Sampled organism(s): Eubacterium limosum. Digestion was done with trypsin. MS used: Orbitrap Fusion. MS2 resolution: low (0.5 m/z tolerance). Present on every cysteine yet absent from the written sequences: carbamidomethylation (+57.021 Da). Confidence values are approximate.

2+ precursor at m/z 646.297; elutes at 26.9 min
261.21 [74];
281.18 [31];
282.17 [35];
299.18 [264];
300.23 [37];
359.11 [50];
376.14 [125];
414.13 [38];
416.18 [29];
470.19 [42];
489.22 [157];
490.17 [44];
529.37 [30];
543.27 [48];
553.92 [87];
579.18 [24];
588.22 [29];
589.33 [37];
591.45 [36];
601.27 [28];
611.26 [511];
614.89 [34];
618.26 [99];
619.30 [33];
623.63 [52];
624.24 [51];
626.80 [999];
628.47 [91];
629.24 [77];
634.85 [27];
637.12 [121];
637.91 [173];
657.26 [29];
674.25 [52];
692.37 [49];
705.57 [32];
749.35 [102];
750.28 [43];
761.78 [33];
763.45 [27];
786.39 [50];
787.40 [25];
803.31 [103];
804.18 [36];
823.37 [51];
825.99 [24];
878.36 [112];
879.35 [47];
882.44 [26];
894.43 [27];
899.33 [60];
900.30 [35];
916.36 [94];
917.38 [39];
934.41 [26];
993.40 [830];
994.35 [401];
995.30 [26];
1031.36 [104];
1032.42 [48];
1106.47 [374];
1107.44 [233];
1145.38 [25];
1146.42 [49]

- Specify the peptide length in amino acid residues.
  A total of 11 residues.

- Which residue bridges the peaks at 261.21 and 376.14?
  Observed difference: 114.93. Matching residue: aspartate (D). Residue mass: 115.03.

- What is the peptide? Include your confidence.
  NAIDEMELDNK 99%

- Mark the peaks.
  261.21,y2
281.18,b3-18
282.17,b3-17
299.18,b3
359.11,y3-17
376.14,y3
414.13,b4
489.22,y4
490.17,y4+i
543.27,b5
553.92,y9^2
589.33,y10^2
601.27,y5-17
618.26,y5
619.30,y5+i
637.12,precursor-18^2
657.26,b6-17
674.25,b6
749.35,y6
750.28,y6+i
803.31,b7
804.18,b7+i
878.36,y7
879.35,y7+i
899.33,b8-17
900.30,b8-17+i
916.36,b8
917.38,b8+i
993.40,y8
994.35,y8+i
1031.36,b9
1032.42,b9+i
1106.47,y9
1107.44,y9+i
1145.38,b10

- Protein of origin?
  Glutamate dehydrogenase (B2M23_12815, A0AAC9QVE4), residues 14 to 24 (not unique: other genes encoding it, 1).

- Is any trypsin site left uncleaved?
  Count: 0.